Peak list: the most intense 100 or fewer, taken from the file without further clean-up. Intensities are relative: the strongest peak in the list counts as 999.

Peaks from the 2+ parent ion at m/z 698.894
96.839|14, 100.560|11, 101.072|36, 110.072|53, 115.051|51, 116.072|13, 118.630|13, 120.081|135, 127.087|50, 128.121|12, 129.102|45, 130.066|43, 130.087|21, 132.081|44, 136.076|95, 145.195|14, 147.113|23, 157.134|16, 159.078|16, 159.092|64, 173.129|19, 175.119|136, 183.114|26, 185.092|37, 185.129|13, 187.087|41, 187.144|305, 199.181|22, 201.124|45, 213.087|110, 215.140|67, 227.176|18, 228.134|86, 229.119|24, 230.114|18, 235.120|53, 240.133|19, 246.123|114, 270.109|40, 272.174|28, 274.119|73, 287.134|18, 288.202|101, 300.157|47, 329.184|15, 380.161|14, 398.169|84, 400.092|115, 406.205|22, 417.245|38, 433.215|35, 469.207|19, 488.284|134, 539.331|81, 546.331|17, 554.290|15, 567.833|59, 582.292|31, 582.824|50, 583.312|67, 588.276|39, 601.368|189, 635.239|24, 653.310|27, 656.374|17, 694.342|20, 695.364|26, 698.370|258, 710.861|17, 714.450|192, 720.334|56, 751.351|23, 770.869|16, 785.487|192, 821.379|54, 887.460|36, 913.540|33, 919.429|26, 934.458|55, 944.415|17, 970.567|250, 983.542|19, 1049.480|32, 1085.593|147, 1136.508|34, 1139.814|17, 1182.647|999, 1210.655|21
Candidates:
  TLPDGQALIAEIR (prob. 0.99)
Mods: none
Elemental formula: C61H105N17O20
Measured neutral mass: 1395.773 Da
Residues whose order the peaks leave open: T1-L2
Peak identities: 1182.647 [y11], 187.144 [a2], 970.567 [y9], 785.487 [y7], 714.450 [y6], 601.368 [y5], 1085.593 [y10], 175.119 [y1], 488.284 [y4], 213.087 [internal PD], 288.202 [y2], 398.169 [internal PDGQ], 215.140 [b2], 583.312 [y11-NH3++], 582.824 [y11-H2O++], 270.109 [internal PDG], 417.245 [y3], 185.092 [internal PD-CO], 101.072 [imm Q], 913.540 [y8], 199.181 [internal LI-CO], 469.207 [internal PDGQA], 227.176 [internal LI], 157.134 [internal AL-CO], 185.129 [internal AL]

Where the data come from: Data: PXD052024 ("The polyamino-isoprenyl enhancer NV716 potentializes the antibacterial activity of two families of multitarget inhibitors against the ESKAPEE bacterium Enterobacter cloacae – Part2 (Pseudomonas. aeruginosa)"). Origin (species): Pseudomonas aeruginosa BWHPSA046. Sample conditions: strain: PAO1; material: total cell lysate; extract: streptavidin enrichment of desthiobiotin-clicked proteins. Proteins were digested with trypsin. Tandem mass spectra were obtained on Q Exactive Plus. Peaks come from MaxQuant's processed lists, in which most multiply charged fragments are given as 1+.